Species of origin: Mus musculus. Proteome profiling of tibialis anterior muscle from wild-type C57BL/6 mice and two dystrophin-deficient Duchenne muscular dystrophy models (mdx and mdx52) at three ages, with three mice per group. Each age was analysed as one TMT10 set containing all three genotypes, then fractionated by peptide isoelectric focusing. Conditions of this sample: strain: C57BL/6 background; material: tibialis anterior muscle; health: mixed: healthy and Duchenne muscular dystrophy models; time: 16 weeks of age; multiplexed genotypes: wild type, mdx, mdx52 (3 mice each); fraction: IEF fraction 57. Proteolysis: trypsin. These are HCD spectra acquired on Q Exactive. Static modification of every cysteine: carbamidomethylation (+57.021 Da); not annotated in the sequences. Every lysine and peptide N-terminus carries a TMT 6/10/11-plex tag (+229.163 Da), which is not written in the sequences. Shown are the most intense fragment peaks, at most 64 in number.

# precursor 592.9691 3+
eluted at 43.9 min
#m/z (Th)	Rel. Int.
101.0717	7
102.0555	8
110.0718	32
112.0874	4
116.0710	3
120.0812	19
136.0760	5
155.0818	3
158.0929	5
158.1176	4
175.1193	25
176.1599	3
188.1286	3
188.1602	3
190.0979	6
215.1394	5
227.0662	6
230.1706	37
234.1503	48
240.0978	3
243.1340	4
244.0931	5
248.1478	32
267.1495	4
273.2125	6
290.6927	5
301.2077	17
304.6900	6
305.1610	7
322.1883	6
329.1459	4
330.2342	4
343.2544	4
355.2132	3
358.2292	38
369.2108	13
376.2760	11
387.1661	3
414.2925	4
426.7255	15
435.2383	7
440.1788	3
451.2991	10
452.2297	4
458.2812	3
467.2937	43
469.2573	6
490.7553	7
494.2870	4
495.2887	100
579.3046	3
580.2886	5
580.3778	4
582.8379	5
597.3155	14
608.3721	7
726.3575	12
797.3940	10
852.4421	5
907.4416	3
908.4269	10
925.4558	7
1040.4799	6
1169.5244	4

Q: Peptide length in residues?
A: Residues: 13.

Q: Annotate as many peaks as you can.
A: {"imm(Q)": 101.0717, "imm(E)": 102.0555, "imm(H)": 110.0718, "imm(R-17)": 112.0874, "imm(F)": 120.0812, "y1-17": 158.0929, "y1": 175.1193, "internal-IE-28": 215.1394, "whole tag": 230.1706, "internal-IE": 243.1340, "internal-DQ": 244.0931, "b3^2": 248.1478, "a1": 273.2125, "b1": 301.2077, "b4^2": 304.6900, "y2-17": 305.1610, "y2": 322.1883, "internal-QAE": 329.1459, "a2": 330.2342, "b2": 358.2292, "b5^2": 369.2108, "b6^2": 426.7255, "y3-17": 452.2297, "a3": 467.2937, "y3": 469.2573, "b7^2": 490.7553, "b3": 495.2887, "y4-18": 579.3046, "y4-17": 580.2886, "a4": 580.3778, "y4": 597.3155, "b4": 608.3721, "y5": 726.3575, "y6": 797.3940, "b6": 852.4421, "y7-18": 907.4416, "y7-17": 908.4269, "y7": 925.4558, "y8": 1040.4799, "y9": 1169.5244}

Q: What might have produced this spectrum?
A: AGHIEDQAEQFFR
Probability correct: 99%

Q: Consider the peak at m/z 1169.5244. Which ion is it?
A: For m/z 1169.5244, the assignment is y9: the last 9 residues (EDQAEQFFR), charge 1+.